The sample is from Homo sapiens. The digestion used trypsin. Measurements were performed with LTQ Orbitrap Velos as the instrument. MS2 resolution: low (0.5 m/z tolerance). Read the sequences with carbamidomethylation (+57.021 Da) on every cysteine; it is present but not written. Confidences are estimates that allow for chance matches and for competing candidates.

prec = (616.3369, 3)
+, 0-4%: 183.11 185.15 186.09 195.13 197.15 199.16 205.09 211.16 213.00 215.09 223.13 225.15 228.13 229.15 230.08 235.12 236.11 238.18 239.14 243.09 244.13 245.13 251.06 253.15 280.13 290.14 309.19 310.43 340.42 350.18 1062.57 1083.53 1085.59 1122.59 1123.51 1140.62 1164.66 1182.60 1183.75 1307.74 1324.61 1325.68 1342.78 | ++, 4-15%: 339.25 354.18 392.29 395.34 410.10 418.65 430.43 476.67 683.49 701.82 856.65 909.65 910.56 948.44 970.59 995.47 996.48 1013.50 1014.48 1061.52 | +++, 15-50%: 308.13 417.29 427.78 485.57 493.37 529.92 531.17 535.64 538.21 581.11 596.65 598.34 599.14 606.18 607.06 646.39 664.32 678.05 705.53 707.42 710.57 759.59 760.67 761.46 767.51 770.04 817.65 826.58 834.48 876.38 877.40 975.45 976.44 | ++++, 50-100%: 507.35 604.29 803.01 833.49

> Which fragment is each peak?
  392.29 y3+
  253.15 y4++
  707.42 y6+
  354.18 y6++
  427.78 y7++
  485.57 y8++
  596.65 y10++
  646.39 y11++
  710.57 y12++
  767.51 y13++
  803.01 y14++
  535.64 y14+++
  243.09 b2+
  1140.62 b10+
  538.21 b5-H2O+
  1122.59 b10-H2O+
  1324.61 b12-H2O+
  1325.68 b12-NH3+
  770.04 b14-H2O++
  215.09 a2+

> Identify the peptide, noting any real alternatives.
ELANQVSK(+8.01)DFSDITK(+8.01)K(+8.01)
Estimated confidence: high